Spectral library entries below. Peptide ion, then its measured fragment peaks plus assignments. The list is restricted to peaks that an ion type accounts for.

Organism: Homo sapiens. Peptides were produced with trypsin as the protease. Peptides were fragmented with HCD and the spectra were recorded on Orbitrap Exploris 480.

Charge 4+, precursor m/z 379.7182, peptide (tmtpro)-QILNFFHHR
```
  110.071 / 453 [immonium H]
  112.087 / 38 [immonium R-NH3]
  120.081 / 652 [immonium F]
  158.092 / 49 [y(1)-NH3]
  175.119 / 472 [y(1)]
  199.180 / 77 [internal IL-CO]
  225.122 / 159 [y(3)++]
  227.176 / 29 [internal IL]
  228.134 / 156 [internal LN]
  234.124 / 264 [internal NF-CO]
  262.119 / 75 [internal NF]
  275.125 / 77 [internal HH]
  285.135 / 49 [internal FH]
  294.168 / 36 [y(2)-H2O]
  295.152 / 107 [y(2)-NH3]
  298.656 / 63 [y(4)++]
  305.214 / 367 [cleaved tag]
  312.178 / 315 [y(2)]
  372.190 / 90 [y(5)++]
  405.278 / 223 [a(1)]
  409.188 / 29 [internal NFF]
  420.698 / 35 [y(6)-NH3++]
  429.211 / 64 [y(6)++]
  432.207 / 77 [y(3)-NH3]
  433.273 / 999 [b(1)]
  449.237 / 390 [y(3)]
  485.753 / 33 [y(7)++]
  518.362 / 41 [a(2)]
  529.331 / 121 [b(2)-NH3]
  546.357 / 162 [b(2)]
  579.278 / 28 [y(4)-NH3]
  596.305 / 349 [y(4)]
  743.374 / 173 [y(5)]
  840.389 / 31 [y(6)-NH3]
  857.415 / 124 [y(6)]
```
Est. probability: 0.99